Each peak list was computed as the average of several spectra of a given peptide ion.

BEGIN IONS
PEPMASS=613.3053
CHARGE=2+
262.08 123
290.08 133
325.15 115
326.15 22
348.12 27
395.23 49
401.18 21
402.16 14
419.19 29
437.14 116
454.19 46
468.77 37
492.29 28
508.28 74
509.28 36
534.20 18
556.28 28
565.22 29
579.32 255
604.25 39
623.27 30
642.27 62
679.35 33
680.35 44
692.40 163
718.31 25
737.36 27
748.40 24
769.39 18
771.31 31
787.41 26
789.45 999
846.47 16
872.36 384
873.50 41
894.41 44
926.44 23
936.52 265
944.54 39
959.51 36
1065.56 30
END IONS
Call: C(cam)EFPIAIYGR
Certainty: near certain, 99%
Alternatives: none
Modifications: carbamidomethylation on C1; Explained intensity: 65%; Backbone bonds with an ion: 6 of 9
Ions assigned: {"y4": 508.28, "y5 +A": 579.32, "y6 +I": 692.40, "y7 +P": 789.45, "y7²⁺": 395.23, "y8 +F": 936.52, "y8²⁺": 468.77, "y9 +E": 1065.56, "b2 +C(cam)E": 290.08, "b3 +F": 437.14, "b4 +P": 534.20, "b6 +IA": 718.31, "a2": 262.08, "y4 iso1": 509.28}

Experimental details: Species sampled: Zea mays. Precursors were fragmented using CID.